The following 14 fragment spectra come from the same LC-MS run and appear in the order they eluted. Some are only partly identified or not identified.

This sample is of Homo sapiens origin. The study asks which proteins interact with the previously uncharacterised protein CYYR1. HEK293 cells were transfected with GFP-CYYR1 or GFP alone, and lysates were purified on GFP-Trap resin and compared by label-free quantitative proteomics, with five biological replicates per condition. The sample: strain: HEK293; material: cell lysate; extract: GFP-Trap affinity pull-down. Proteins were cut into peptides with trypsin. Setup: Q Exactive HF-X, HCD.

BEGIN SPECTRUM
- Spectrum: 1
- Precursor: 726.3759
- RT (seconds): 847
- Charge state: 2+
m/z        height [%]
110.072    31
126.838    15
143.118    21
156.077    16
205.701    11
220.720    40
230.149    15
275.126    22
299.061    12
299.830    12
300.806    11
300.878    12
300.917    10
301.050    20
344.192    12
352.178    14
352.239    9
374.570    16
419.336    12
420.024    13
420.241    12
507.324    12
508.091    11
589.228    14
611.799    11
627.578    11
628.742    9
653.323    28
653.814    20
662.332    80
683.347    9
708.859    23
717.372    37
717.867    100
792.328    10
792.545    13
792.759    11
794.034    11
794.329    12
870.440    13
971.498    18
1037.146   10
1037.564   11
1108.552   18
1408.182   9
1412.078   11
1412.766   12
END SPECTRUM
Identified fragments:
870.440 y_7
971.498 y_8 +T
1108.552 y_9 +H
611.799 y_10^2 +N
230.149 b_2 +SK(+14.02)
344.192 b_3 +N
683.347 b_6 +HTT
653.323 b_11^2
717.372 precursor-H2O^2
717.867 precursor-NH3^2
110.072 Imm-H
First choice: SK(+14.02)NHTTHNQSRK
Assignment confidence: high
Molecular formula: C58H98N24O20
Theoretical neutral mass: 1450.7389 Da
Source protein: Large ribosomal subunit protein eL29 (RPL29, P47914)
Position in protein: 4-15
Stretches of unproven order: S1-K2, H7-R11

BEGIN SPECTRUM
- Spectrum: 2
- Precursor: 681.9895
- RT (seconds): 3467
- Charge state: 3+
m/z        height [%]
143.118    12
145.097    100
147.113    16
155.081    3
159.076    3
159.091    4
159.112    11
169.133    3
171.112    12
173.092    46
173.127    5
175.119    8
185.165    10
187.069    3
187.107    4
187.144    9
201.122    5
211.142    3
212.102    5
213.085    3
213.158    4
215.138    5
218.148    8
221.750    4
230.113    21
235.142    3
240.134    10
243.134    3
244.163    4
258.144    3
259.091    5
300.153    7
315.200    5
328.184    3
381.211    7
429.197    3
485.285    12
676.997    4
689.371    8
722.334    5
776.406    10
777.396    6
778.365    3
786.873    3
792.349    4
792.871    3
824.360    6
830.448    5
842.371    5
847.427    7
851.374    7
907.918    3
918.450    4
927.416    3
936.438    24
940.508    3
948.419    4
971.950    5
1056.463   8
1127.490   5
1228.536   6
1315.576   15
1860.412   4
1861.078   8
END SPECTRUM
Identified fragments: none made
First choice: unassigned

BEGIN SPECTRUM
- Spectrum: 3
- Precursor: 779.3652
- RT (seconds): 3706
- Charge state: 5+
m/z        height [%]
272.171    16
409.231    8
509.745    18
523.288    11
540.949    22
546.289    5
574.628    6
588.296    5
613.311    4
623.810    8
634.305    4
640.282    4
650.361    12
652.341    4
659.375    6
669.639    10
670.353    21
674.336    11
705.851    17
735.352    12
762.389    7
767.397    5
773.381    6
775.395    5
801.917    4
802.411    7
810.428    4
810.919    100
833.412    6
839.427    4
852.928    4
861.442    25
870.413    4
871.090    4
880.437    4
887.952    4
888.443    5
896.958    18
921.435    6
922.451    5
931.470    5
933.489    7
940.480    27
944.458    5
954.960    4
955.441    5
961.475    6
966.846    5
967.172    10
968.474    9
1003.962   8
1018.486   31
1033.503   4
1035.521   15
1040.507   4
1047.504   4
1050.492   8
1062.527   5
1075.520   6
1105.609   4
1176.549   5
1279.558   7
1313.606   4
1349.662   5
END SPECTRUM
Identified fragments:
634.305 y_5
735.352 y_6 +T
921.435 y_7 +W
1018.486 y_8 +P
509.745 y_8^2
650.361 b_6
588.296 b_11^2
623.810 b_12^2 +A
674.336 b_13^2 +T
1075.520 b_20^2
1313.606 b_24^2
First choice: KEHGVVPQADNATPSERFEGPYTDFTPWTTEEQK with an M+1 precursor
Assignment confidence: very low

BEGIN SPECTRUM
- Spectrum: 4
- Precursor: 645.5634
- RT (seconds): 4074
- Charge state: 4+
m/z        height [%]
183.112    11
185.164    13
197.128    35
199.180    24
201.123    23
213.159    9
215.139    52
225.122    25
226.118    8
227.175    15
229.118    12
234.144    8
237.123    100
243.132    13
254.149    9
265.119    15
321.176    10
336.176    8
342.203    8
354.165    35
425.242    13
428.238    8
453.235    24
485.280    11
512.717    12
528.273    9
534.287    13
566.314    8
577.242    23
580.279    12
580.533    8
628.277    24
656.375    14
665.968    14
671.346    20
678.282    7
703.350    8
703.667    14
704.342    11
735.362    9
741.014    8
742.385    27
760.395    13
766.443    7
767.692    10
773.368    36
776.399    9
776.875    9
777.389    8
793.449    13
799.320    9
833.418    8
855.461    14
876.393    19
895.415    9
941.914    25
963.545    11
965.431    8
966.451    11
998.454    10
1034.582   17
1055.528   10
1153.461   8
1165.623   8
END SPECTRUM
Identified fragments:
234.144 y_2 +SK
321.176 y_3 +S
534.287 y_5 +NV
671.346 y_6 +H
336.176 y_6^2
742.385 y_7 +A
855.461 y_8 +I
428.238 y_8^2
528.273 y_10^2 +AE
941.914 y_17^2
628.277 y_17^3
998.454 y_18^2 +L
665.968 y_18^3
703.667 y_19^3 +L
243.132 b_2 +EL
966.451 y_18-CH4SO^2
225.122 b_2-H2O
354.165 b_3-H2O
453.235 b_4-H2O
566.314 b_5-H2O
215.139 a_2
342.203 int. LEV
First choice: ELEVLLM(+15.99)CNKS(-18.01)YCAEIAHNVSSK
Assignment confidence: moderate

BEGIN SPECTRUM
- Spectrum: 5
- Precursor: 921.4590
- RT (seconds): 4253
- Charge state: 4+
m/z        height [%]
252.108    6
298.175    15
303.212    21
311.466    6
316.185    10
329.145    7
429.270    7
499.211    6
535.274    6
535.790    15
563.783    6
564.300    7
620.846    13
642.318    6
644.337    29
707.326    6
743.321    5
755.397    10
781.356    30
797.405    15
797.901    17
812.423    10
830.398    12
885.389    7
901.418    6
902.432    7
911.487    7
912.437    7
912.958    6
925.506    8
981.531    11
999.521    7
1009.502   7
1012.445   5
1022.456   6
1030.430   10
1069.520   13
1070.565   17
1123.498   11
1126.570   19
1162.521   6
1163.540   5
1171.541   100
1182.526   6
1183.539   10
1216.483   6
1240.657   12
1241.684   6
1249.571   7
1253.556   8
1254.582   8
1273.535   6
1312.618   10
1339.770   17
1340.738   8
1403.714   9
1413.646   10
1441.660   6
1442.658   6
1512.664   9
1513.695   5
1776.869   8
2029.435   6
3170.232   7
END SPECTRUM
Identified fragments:
303.212 y_2 +KR
644.337 y_5 +PED
535.274 y_9^2
1126.570 y_10 +G
563.783 y_10^2
1312.618 y_11 +W
1441.660 y_12 +E
1022.456 y_18^2
1171.541 y_22^2
781.356 y_22^3
1249.571 y_24^2 +GV
316.185 b_3 +TTL
429.270 b_4 +L
1070.565 b_11
535.790 b_11^2
620.846 b_13^2 +LG
1339.770 b_14 +V
1162.521 y_22-H2O^2
298.175 b_3-H2O
981.531 b_10-H2O
329.145 int. EAQ
499.211 int. PGGSAE
1442.658 y_12+i
First choice: TTLLGGKEAQALGVPGGSAETTEAEWGPAAWPEDKR with an M+2 precursor
Assignment confidence: high
Molecular formula: C161H250N44O55
Theoretical neutral mass: 3679.8118 Da
Source protein: Leukocyte receptor cluster member 9 (LENG9, Q96B70)
Position in protein: 272-307
Stretches of unproven order: T1-L3, G5-A11, P15-S18, A19-A24, P28-W31, P32-D34, K35-R36

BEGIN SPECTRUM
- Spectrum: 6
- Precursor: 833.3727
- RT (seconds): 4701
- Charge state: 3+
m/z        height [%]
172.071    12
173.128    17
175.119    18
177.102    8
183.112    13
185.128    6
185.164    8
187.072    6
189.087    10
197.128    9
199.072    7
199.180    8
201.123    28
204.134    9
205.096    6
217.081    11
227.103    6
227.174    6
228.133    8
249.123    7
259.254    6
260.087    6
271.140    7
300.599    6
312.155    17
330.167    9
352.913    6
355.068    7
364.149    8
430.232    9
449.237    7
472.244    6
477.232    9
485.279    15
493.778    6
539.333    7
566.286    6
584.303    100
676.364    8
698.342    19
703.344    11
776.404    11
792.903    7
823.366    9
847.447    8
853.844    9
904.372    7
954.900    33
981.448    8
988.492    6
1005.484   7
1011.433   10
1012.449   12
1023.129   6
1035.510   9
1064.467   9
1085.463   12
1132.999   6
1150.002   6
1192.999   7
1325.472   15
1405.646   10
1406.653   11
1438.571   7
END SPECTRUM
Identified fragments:
204.134 y_2 +GK
430.232 y_4 +PE
584.303 y_6 +PG
853.844 y_16^2
904.372 y_17^2 +T
954.900 y_18^2 +T
1011.433 y_19^2 +L
1192.999 y_22^2 +SEF
201.123 b_2 +LS
330.167 b_3 +E
477.232 b_4 +F
1085.463 b_10
566.286 y_6-H2O
183.112 b_2-H2O
312.155 b_3-H2O
173.128 a_2
449.237 a_4
187.072 int. EG
189.087 int. TS
199.072 int. SE-H2O
217.081 int. SE
227.103 int. PE
364.149 int. SEF
First choice: LSEFLTTSCCTHLSFM(+15.99)D(-18.01)PGPEGK
Assignment confidence: very low
Other contenders: LSEFLTTSCCTHLS(-18.01)FM(+15.99)DPGPEGK - very low; LSEFLTTSCCT(-18.01)HLSFM(+15.99)DPGPEGK - very low; LSEFLTTS(-18.01)CCTHLSFM(+15.99)DPGPEGK - very low
Source protein: Phosphorylase b kinase regulatory subunit alpha, skeletal muscle isoform (PHKA1, P46020)
Position in protein: 604-626

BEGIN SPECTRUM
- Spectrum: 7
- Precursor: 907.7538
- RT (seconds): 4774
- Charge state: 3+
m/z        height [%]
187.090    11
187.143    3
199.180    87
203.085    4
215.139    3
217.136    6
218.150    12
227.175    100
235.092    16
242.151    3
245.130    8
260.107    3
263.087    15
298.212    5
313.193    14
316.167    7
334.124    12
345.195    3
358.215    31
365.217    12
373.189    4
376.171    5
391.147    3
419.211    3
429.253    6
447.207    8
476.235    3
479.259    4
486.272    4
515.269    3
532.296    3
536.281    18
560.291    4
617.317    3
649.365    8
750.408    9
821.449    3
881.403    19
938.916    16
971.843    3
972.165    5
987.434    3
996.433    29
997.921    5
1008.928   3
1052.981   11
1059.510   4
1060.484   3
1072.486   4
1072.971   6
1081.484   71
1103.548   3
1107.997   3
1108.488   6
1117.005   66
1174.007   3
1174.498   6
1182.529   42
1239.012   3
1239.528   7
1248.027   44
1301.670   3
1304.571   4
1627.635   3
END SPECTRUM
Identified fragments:
218.150 y_2 +AK
365.217 y_3 +F
479.259 y_4 +N
536.281 y_5 +G
649.365 y_6 +L
750.408 y_7 +T
821.449 y_8 +A
1182.529 y_23^2
1304.571 y_25^2 +LM
227.175 b_2 +LL
358.215 b_3 +M
1174.007 y_23-NH3^2
1239.528 y_24-NH3^2
199.180 a_2
187.143 int. TL-CO
215.139 int. TL
217.136 int. LM-CO
242.151 int. AGI
245.130 int. LM
1174.498 y_23-NH3^2+i
First choice: LLMM(+15.99)AGID(-18.01)DCYTSARGCTATLGNFAK
Assignment confidence: very low
Other contenders: LLMM(+15.99)AGIDD(-18.01)CYTSARGCTATLGNFAK - very low; LLMM(+15.99)AGIDDCYTS(-18.01)ARGCTATLGNFAK - very low; LLMM(+15.99)AGIDDCYT(-18.01)SARGCTATLGNFAK - very low

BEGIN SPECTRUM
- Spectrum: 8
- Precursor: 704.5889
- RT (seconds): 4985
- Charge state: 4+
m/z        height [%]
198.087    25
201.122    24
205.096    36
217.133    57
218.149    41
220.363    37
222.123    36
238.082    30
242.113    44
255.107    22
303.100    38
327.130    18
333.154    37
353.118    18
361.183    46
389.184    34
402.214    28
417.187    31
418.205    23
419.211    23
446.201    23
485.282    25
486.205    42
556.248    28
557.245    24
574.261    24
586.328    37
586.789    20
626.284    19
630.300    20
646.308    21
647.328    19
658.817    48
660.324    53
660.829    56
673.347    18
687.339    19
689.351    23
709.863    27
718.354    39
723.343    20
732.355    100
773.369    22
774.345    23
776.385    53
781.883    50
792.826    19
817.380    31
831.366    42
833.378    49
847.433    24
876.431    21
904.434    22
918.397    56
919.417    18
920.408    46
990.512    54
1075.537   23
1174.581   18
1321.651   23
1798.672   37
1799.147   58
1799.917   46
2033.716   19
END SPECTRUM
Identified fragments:
218.149 y_2 +AK
817.380 y_8
920.408 y_9 +C
242.113 b_3 +SGP
389.184 b_4 +F
446.201 b_5 +G
574.261 b_6 +Q
781.883 b_14^2
201.122 y_2-NH3
556.248 b_6-H2O
557.245 b_6-NH3
773.369 b_14-NH3^2
361.183 a_4
418.205 a_5
First choice: SGPFGQVFRPDNFIFGQCGAGNNWAK with an M+1 precursor
Assignment confidence: high
Molecular formula: C128H180N36O35S
Theoretical neutral mass: 2813.3133 Da
Source protein: Tubulin beta-8 chain (TUBB8, Q3ZCM7)
Position in protein: 78-103
Stretches of unproven order: S1-P3, V7-I14, F15-Q17, G19-W24, A25-K26

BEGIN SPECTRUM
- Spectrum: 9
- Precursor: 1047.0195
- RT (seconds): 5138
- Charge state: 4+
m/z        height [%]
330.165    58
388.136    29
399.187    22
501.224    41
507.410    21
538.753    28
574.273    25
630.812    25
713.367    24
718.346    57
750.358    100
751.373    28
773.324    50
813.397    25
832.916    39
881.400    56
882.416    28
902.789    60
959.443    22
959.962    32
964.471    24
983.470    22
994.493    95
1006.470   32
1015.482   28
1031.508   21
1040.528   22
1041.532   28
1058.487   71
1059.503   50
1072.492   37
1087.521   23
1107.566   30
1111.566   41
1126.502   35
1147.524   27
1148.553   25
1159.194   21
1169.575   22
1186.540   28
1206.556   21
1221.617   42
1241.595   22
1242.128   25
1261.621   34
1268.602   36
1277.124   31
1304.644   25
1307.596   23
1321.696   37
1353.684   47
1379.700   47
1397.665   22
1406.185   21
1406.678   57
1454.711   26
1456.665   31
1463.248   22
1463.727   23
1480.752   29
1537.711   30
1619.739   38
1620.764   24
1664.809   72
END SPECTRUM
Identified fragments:
1241.595 y_20^2
1277.124 y_21^2 +A
1406.185 y_23^2 +EE
713.367 b_7
538.753 b_10^2 +PYC
1147.524 b_11 +A
574.273 b_11^2
630.812 b_12^2 +L
750.358 y_12-NH3^2
1268.602 y_21-NH3^2
1397.665 y_23-NH3^2
1058.487 b_10-H2O
1406.678 y_23^2+i
First choice: RNGTGINPYCALIEEAYGLDKIEFLQSHENQEIYQK with an M+1 precursor
Assignment confidence: low

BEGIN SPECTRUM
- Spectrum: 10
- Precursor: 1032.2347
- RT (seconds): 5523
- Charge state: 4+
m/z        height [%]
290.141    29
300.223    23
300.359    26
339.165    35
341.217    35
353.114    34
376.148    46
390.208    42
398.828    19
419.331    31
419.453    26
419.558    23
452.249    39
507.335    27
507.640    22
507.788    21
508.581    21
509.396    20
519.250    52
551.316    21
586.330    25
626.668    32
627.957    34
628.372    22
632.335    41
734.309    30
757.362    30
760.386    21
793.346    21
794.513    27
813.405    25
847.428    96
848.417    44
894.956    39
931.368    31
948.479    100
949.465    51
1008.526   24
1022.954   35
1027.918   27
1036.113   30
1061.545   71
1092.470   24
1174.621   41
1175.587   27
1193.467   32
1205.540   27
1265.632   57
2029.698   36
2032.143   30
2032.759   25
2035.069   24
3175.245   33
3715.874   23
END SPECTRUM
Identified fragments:
390.208 y_3 +SQR
519.250 y_4 +E
632.335 y_5 +L
760.386 y_6 +Q
847.428 y_7 +S
948.479 y_8 +T
1061.545 y_9 +L
1174.621 y_10 +L
341.217 b_3 +IVQ
1027.918 b_18^2
1205.540 b_21^2 +LQ(+0.98)L
First choice: IVQYECEGDTCQEEKIDALQ(+0.98)LEYSYLLTSQLESQR
Assignment confidence: low
Other contenders: IVQYECEGDTCQEEKIDALQLEYSYLLTSQLESQR with an M+1 precursor - very low; IVQYECEGDTCQ(+0.98)EEKIDALQLEYSYLLTSQLESQR - very low
Source protein: BRCA1-associated protein (BRAP, Q7Z569)
Position in protein: 386-420

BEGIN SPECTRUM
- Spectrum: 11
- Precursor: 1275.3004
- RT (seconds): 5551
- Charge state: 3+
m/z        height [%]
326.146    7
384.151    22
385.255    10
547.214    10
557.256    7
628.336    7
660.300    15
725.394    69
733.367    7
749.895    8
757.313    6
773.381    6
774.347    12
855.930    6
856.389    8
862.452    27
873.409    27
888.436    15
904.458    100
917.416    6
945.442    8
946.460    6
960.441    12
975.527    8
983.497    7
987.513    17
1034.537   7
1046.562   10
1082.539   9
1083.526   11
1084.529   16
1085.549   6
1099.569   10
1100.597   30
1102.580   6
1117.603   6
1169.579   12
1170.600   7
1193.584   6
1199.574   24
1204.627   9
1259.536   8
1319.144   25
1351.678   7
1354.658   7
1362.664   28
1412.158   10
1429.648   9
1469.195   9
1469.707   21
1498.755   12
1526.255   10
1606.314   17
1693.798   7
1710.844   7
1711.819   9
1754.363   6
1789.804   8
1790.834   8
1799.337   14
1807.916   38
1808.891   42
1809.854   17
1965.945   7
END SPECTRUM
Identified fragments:
385.255 y_3 +PLR
628.336 y_6 +GGE
725.394 y_7 +P
862.452 y_8 +H
975.527 y_9 +L
1046.562 y_10 +A
1117.603 y_11 +A
1204.627 y_12 +S
1498.755 y_14 +FF
749.895 y_14^2
1710.844 y_16 +PD
855.930 y_16^2
1807.916 y_17 +P
904.458 y_17^2
1965.945 y_19 +GT
983.497 y_19^2
1084.529 y_21^2 +TT
1169.579 y_23^2 +AV
1319.144 y_26^2 +PSD
1362.664 y_27^2 +S
1469.707 y_29^2 +N(+0.98)V
1526.255 y_30^2 +L
1693.798 y_33^2 +GDY
1799.337 y_35^2 +PN
773.381 b_7
1100.597 y_11-NH3
946.460 y_18-NH3^2
1790.834 y_35-NH3^2
1082.539 b_10-H2O
1083.526 b_10-NH3
1354.658 b_13-NH3
1711.819 b_34-NH3^2
384.151 int. PNGD
547.214 int. PNGDY
660.300 int. PNGDYL
First choice: LLPNGDYLN(+0.98)VSPSDAVTTGTPPDFFSAALHPGGEPLR
Assignment confidence: high
Molecular formula: C172H259N43O56
Theoretical neutral mass: 3822.8741 Da
Source protein: Insulin receptor substrate 2 (IRS2, Q9Y4H2)
Position in protein: 760-796
Stretches of unproven order: P3-N4, G5-Y7, N9-V10, P12-D14, A15-V16, G19-T20, P22-D23, G32-E34, P35-R37

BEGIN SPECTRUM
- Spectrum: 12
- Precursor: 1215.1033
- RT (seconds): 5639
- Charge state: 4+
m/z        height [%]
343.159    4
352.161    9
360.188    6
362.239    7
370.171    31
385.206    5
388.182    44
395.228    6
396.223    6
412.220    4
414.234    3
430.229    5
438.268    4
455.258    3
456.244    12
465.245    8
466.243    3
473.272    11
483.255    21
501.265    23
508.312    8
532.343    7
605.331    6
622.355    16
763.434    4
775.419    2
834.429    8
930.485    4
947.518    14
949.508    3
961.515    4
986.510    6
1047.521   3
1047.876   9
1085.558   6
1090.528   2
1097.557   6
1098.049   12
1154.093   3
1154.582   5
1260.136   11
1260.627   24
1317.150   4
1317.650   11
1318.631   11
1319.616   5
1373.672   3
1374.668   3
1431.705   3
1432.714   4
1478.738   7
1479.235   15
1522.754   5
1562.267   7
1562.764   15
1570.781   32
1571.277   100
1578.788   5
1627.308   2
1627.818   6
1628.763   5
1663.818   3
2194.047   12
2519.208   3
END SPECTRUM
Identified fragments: none made
First choice: unknown

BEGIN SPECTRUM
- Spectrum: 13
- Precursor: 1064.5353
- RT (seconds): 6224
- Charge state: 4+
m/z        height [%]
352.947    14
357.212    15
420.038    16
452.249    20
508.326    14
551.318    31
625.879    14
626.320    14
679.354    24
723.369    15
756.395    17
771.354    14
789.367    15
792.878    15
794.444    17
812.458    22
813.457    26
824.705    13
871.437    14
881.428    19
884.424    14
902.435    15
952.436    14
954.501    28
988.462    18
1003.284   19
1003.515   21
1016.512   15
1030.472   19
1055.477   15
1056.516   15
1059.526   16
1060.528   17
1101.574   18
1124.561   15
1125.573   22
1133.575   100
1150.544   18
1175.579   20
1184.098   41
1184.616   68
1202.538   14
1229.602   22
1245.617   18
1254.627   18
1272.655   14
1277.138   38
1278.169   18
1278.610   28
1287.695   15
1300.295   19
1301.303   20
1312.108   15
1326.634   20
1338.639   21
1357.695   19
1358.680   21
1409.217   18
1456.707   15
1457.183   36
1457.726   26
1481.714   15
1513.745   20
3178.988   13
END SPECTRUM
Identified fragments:
756.395 y_12^2
954.501 y_16^2
1133.575 y_19^2 +PFN
1184.098 y_20^2 +T
1277.138 y_21^2 +W
1456.707 y_25^2
357.212 b_4
789.367 b_8
902.435 b_9 +L
1229.602 b_12 +QQA
1338.639 y_11-NH3
1101.574 y_19-CH4SO^2
1124.561 y_19-H2O^2
1175.579 y_20-NH3^2
771.354 b_8-H2O
884.424 b_9-H2O
First choice: SGVISDTELQQALSNGTWTPFNPVTVRSIISM(+15.99)FDRENK with an M+1 precursor
Assignment confidence: low
Other contenders: SGVISDTELQQALSN(+0.98)GTWTPFNPVTVRSIISM(+15.99)FDRENK - very low
Source protein: Programmed cell death protein 6 (PDCD6, O75340)
Position in protein: 40-77

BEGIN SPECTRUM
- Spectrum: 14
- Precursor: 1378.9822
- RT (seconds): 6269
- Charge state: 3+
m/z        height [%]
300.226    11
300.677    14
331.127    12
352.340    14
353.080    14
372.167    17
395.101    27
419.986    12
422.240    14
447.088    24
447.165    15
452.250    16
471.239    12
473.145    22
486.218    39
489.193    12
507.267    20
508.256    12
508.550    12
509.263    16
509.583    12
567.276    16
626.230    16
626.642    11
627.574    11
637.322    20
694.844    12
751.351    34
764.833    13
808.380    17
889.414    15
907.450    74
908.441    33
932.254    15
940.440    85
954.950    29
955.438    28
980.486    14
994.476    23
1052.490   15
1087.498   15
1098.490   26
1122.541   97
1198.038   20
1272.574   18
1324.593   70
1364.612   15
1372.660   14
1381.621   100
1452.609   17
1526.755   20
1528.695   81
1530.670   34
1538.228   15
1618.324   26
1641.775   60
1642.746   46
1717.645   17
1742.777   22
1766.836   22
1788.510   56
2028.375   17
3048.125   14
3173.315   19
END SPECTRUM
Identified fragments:
452.250 y_4
567.276 y_5 +D
940.440 y_8 +PFE
1324.593 y_12
1381.621 y_13 +G
1528.695 y_14 +F
1641.775 y_15 +I
486.218 b_4
751.351 b_7 +PPA
808.380 b_8 +G
907.450 b_9 +V
994.476 b_10 +S
1122.541 b_12 +GA
1364.612 y_13-NH3
954.950 y_18-NH3^2
372.167 int. WNA
422.240 int. PPAGV
489.193 int. PFED
First choice: LQEDPPAGVSGAPSEN(+0.98)NIM(+15.99)VWNAVIFGPEGTPFEDGTFK
Assignment confidence: low
Other contenders: LQEDPPAGVSGAPSENN(+0.98)IM(+15.99)VWNAVIFGPEGTPFEDGTFK - very low
Source protein: Ubiquitin-conjugating enzyme E2 A (UBE2A, P49459)
Position in protein: 16-54